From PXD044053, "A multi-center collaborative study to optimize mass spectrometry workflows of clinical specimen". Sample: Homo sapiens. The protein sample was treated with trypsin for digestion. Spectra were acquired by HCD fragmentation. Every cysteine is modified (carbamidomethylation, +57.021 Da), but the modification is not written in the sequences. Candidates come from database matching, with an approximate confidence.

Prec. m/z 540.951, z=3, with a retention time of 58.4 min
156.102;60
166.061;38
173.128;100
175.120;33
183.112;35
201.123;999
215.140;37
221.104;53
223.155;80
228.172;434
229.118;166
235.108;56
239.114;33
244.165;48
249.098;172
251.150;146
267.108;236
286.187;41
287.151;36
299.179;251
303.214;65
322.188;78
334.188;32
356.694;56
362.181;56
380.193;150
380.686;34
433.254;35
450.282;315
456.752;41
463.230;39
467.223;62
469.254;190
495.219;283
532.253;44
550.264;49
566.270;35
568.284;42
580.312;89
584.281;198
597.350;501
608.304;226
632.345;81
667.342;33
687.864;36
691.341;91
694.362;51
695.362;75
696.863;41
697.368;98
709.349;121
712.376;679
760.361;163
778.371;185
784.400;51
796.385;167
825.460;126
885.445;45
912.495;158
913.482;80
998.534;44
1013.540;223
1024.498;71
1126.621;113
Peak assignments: y2+ (303.21), y3+ (450.28), y4+ (597.35), y4++ (299.18), y5+ (712.38), y5++ (356.69), y6+ (825.46), y7+ (912.50), y7++ (456.75), y8+ (1013.54), y9+ (1126.62), y10++ (632.35), y11++ (696.86), b2+ (229.12), b4+ (495.22), b5+ (608.30), b6+ (709.35), b7+ (796.39), b9+ (1024.50), y2-NH3+ (286.19), y3-NH3+ (433.25), y5-H2O+ (694.36), y11-H2O++ (687.86), b6-H2O+ (691.34), b7-H2O+ (778.37), a2+ (201.12), a4+ (467.22), a5+ (580.31), int(LT) (215.14), int(HL-CO) (223.16), int(EH-CO) (239.11), int(EH-H2O) (249.10), int(HL) (251.15), int(EH) (267.11), int(IEH-H2O) (362.18), int(IEH) (380.19), int(DFFR) (566.27)
Leading candidate: DIEHLTSLDFFRK
Confidence in the match: confident, 99%
Next best: none close
PTMs: none
Elemental formula: C74H113N19O22
Cleavages seen: 10 of 12
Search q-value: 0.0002
Protein match: Autotaxin (ENPP2, Q13822)
Residues: 829-841
Protein's organism: Homo sapiens
Neutral mass: 1619.831 Da